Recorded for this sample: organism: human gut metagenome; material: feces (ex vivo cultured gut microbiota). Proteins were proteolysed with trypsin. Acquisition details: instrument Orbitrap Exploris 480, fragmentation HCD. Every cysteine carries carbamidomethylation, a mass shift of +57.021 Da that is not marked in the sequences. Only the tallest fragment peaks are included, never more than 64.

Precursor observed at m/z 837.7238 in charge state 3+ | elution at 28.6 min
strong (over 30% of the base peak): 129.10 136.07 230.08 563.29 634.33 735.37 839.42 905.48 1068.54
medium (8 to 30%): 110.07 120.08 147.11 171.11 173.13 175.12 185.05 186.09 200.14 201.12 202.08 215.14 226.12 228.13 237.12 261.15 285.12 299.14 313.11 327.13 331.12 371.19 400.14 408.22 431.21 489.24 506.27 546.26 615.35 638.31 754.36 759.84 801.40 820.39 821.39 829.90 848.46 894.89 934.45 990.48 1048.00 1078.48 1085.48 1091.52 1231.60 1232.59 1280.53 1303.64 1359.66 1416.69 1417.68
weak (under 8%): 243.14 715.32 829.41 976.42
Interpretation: DNTSNGTYNKGQYYGITAGPAYR
P(correct): 0.99
Mods: none
Elemental formula: C109H159N31O38
Calculated monoisotopic mass: 2510.1462 Da
Precursor mass error: +1.3 ppm
Intensity explained: 65%
Cleavages seen: 14 of 22
Measured neutral mass: 2510.150 Da
Order taken from the database: D1-N2, S4-N5, G6-K10, P20-Y22
Ion assignments: [(175.12, "y1"), (506.27, "y4"), (563.29, "y5"), (634.33, "y6"), (735.37, "y7"), (848.46, "y8"), (905.48, "y9"), (1068.54, "y10"), (1231.60, "y11"), (1359.66, "y12"), (1416.69, "y13"), (990.48, "y18++"), (230.08, "b2"), (331.12, "b3"), (1280.53, "b12"), (489.24, "y4-NH3"), (546.26, "y5-NH3"), (313.11, "b3-H2O"), (400.14, "b4-H2O"), (1078.48, "b21-H2O++"), (202.08, "a2"), (171.11, "int GI"), (186.09, "int GQ"), (215.14, "int IT"), (226.12, "int AGP"), (243.14, "int NK"), (299.14, "int YY-CO"), (327.13, "int YY"), (136.07, "Imm-Y")]